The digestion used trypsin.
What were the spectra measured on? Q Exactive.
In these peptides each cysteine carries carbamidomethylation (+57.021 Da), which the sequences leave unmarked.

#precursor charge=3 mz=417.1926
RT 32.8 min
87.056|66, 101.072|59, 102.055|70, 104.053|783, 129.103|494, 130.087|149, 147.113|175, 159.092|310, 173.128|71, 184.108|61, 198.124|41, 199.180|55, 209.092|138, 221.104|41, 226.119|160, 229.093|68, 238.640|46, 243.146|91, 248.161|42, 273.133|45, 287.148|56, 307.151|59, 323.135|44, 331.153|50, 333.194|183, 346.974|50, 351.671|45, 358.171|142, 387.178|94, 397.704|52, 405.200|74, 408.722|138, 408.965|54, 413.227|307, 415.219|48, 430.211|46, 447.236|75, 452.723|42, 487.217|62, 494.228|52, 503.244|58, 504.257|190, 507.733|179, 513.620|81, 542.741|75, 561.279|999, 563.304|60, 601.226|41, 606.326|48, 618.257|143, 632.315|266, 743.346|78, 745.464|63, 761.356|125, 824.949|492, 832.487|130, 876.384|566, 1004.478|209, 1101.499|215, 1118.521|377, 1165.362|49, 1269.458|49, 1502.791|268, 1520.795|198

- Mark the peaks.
  147.113 → y1
333.194 → y2
447.236 → y3
504.257 → y4
561.279 → y5
632.315 → y6
761.356 → y7
876.384 → y8
1004.478 → y9
1118.521 → y10
618.257 → b5
129.103 → y1-H2O
130.087 → y1-NH3
430.211 → y3-NH3
743.346 → y7-H2O
494.228 → y9-NH3++
1101.499 → y10-NH3
601.226 → b5-NH3
229.093 → GGN internal
243.146 → NK internal
358.171 → NKD internal
487.217 → NKDE internal
87.056 → imm N
102.055 → imm E
104.053 → imm M
159.092 → imm W

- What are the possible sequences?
  MNKDEAGGNWK, probability 0.99

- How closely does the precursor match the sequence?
  The expected m/z is 417.1925, making the error +0.2 ppm.

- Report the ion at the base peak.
  m/z 561.279 is y5: the last 5 residues (GGNWK), charge 1+.

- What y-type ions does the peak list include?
  y1, y2, y3, y4, y5, y6, y7, y8, y9 and y10.

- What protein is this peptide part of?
  UPF0337 protein YjbJ (yjbJ, Q7CPB2, Salmonella typhimurium), residues 2 to 12 (other genes whose proteins hold it: 2).